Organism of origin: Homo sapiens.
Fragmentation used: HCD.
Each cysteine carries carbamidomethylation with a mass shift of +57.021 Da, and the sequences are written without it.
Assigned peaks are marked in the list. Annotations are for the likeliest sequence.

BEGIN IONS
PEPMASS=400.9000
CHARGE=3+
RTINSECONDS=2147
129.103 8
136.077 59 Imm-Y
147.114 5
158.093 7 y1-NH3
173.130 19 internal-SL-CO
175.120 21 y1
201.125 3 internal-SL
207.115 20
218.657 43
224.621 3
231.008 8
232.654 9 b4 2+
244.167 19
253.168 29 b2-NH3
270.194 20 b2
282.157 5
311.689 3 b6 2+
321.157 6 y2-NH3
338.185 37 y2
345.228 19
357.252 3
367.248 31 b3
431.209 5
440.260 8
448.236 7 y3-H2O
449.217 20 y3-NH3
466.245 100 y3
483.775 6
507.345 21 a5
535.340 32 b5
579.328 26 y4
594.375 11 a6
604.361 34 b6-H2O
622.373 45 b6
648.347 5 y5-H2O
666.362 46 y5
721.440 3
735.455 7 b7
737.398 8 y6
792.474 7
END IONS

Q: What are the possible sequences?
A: LRPPASLQYR
Probability correct: 90%